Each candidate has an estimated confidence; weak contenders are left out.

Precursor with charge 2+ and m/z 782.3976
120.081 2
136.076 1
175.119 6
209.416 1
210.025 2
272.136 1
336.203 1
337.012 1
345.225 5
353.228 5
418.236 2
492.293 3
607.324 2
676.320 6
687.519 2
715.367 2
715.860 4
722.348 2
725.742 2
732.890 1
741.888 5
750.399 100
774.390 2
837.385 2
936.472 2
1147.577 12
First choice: LM(ox)RPNFIGAAGMNR
Estimated confidence: fairly confident
Modified residues: oxidation on M2
Theoretical neutral mass: 1562.7810 Da
Precursor mass error: -0.2 ppm
Matched intensity: 78%
Bond coverage: 4 of 13
Protein's organism: Helicobacter pylori
Residues the ladder does not order: L1-R3, P4-N5, F6-I7, G8-N13
Peaks accounted for: 120.081 -> imm F, 175.119 -> y1, 272.136 -> y2-NH3, 353.228 -> b3-CH4SO, 676.320 -> y7, 750.399 -> prec-CH4SO++, 936.472 -> y9, 1147.577 -> y11

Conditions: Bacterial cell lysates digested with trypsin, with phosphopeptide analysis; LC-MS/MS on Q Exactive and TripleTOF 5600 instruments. Experimental condition: organism: Helicobacter pylori. Peptides were produced with trypsin as the protease.